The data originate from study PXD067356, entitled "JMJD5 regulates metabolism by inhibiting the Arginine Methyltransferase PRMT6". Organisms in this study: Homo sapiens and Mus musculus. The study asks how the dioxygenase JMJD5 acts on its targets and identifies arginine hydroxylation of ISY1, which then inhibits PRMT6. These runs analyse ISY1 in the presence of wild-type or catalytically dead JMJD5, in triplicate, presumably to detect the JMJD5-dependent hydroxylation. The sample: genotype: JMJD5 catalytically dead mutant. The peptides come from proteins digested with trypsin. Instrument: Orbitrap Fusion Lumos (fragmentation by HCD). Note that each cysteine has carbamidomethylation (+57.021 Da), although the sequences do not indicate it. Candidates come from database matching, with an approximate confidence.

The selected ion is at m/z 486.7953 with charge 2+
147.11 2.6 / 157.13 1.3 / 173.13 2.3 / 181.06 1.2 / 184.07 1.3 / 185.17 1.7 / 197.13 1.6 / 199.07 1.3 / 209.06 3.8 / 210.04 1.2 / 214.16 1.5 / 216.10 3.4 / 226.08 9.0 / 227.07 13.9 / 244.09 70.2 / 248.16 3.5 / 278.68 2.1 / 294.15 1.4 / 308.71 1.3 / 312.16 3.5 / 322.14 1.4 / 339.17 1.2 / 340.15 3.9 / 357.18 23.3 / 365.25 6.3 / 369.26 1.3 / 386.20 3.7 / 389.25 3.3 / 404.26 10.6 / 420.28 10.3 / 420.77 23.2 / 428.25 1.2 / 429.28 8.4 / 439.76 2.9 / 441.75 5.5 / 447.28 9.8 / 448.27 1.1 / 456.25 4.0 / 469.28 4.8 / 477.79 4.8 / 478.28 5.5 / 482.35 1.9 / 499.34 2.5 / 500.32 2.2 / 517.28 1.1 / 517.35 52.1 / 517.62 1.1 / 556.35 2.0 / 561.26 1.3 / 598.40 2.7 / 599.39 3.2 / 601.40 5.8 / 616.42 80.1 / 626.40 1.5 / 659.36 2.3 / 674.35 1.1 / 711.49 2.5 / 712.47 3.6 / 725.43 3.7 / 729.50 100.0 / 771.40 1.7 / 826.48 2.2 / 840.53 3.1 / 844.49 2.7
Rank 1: DQLVLRTK
P(correct): 0.99
Modified residues: none
Precursor mass error: -0.3 ppm
Intensity explained: 86%
Bonds covered: 7 of 7
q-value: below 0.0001
Order not fixed by the main ion series: none
Annotated peaks: 147.11 y1, 248.16 y2, 404.26 y3, 517.35 y4, 616.42 y5, 308.71 y5^2, 729.50 y6, 365.25 y6^2, 429.28 y7^2, 244.09 b2, 357.18 b3, 456.25 b4, 725.43 b6, 826.48 b7, 499.34 y4-H2O, 500.32 y4-NH3, 598.40 y5-H2O, 599.39 y5-NH3, 711.49 y6-H2O, 712.47 y6-NH3, 840.53 y7-NH3, 420.28 y7-H2O^2, 420.77 y7-NH3^2, 226.08 b2-H2O, 227.07 b2-NH3, 339.17 b3-H2O, 340.15 b3-NH3, 216.10 a2, 428.25 a4, 477.79 p-H2O^2, 478.28 p-NH3^2, 369.26 internal-VLR, 482.35 internal-LVLR